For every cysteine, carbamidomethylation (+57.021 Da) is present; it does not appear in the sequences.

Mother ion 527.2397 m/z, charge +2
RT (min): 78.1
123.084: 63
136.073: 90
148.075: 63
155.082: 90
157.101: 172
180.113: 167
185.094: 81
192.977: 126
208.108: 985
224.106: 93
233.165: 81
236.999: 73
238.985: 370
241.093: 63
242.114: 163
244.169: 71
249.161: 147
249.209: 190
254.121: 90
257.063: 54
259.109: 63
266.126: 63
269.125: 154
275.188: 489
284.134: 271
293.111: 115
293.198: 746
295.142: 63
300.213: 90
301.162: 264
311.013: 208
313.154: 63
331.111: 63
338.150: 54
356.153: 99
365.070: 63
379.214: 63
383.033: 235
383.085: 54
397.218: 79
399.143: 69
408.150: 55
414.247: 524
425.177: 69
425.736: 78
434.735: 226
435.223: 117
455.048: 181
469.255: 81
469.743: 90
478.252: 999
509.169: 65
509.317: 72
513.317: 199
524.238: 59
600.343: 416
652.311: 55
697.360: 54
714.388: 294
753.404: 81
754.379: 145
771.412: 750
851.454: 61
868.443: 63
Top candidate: SPGNSVLGS(+79.97)R [99%]
Calculated mass: 1052.4652 Da; Error: -0.3 ppm; Share of listed intensity explained: 40%; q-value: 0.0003
Interpreted peaks: 185.094 is b2 | 224.106 is b3-H2O | 242.114 is b3 | 269.125 is internal PGN | 301.162 is y3-H3PO4 | 338.150 is b4-H2O | 356.153 is b4 | 399.143 is y3 | 414.247 is y4-H3PO4 | 425.177 is b5-H2O | 434.735 is y9-H3PO4++ | 478.252 is prec-H3PO4++ | 513.317 is y5-H3PO4 | 524.238 is b6-H2O | 600.343 is y6-H3PO4 | 714.388 is y7-H3PO4 | 771.412 is y8-H3PO4

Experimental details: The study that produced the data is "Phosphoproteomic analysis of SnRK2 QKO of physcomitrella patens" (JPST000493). Digestion enzyme: trypsin. Instrument = TripleTOF 5600.